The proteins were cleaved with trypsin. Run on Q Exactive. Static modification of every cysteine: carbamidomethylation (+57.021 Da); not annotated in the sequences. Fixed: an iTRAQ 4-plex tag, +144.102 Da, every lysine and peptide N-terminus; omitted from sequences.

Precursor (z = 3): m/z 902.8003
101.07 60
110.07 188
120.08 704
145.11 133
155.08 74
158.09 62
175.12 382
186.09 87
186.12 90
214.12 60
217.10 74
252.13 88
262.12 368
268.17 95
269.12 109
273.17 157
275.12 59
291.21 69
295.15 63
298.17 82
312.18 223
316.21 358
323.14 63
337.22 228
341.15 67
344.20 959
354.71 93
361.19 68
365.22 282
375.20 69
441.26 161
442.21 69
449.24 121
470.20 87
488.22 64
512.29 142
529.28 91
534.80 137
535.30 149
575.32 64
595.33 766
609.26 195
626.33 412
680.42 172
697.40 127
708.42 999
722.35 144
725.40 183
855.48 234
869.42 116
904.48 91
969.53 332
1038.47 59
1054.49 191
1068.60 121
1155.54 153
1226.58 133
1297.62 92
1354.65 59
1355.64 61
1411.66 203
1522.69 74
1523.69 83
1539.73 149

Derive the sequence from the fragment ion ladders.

The precursor is at m/z 902.8003, its charge is 3+, and its neutral mass is 2705.379 Da.

y ladder (C-terminus first), start = water + proton (19.018):
y1 175.12: +156.10 = R
y2 312.18: +137.06 = H
y3 449.24: +137.06 = H
y4 609.26: +160.02 = C(+57.02)
y5 722.35: +113.09 = L/I
y6 869.42: +147.07 = F
y8 1054.49: +185.07 = a gap consistent with A + N, or G + Q
y9 1155.54: +101.05 = T
y10 1226.58: +71.04 = A
y11 1297.62: +71.04 = A
y12 1354.65: +57.03 = G
y13 1411.66: +57.01 = G
y14 1539.73: +128.07 = Q
Remainder from the last y ion to MH+: 1166.66 = an open gap

b series, reading in from the N-terminus, initial value a proton (1.007):
b? 273.17: +272.16 = a gap consistent with Q, or A + G, after taking off the terminal +144.10
b? 344.20: +71.03 = A
b? 441.26: +97.06 = P
b? 595.33: +154.07 = a gap consistent with G + P
b? 708.42: +113.09 = L/I
b? 855.48: +147.06 = F
b? 969.53: +114.05 = N
b? 1068.60: +99.07 = V

Given the precursor mass, the b ion at 1068.60 and the y ion at 1539.73 break bonds that are 99.06 apart: V

These steps get as far as (272.16 Da)AP(154.07 Da)LFNVVQGGAAT(185.07 Da)FLCHHR, leaving the gaps open. L = Leu or Ile.

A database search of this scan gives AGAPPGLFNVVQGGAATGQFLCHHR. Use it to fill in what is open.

[iTRAQ4plex]-AG weighs 272.161, for the gap of 272.16.
PG weighs 154.074, for the gap of 154.07.
GQ weighs 185.080, for the gap of 185.07.
The whole peptide comes to 2705.373 Da, against 2705.379 measured.

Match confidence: 0.99
Interpreted peaks: 101.07 imm(Q), 110.07 imm(H), 120.08 imm(F), 145.11 whole tag, 155.08 internal PG, 158.09 y1-NH3+, 175.12 y1+, 186.09 internal QG, 186.12 internal NV-CO, 214.12 internal NV, 252.13 internal PPG, 262.12 internal FN, 268.17 internal PGL, 273.17 b2+, 275.12 internal HH, 295.15 y2-NH3+, 312.18 y2+, 316.21 a3+, 344.20 b3+, 361.19 internal FNV, 365.22 internal PPGL, 375.20 internal LFN, 441.26 b4+, 449.24 y3+, 512.29 internal PPGLF, 529.28 internal PGLFN, 595.33 b6+, 609.26 y4+, 626.33 internal PPGLFN, 680.42 a7+, 708.42 b7+, 722.35 y5+, 855.48 b8+, 869.42 y6+, 969.53 b9+, 1054.49 y8+, 1068.60 b10+, 1155.54 y9+, 1226.58 y10+, 1297.62 y11+, 1354.65 y12+, 1355.64 y12+ M+1, 1411.66 y13+, 1522.69 y14-NH3+, 1523.69 y14-NH3+ M+1, 1539.73 y14+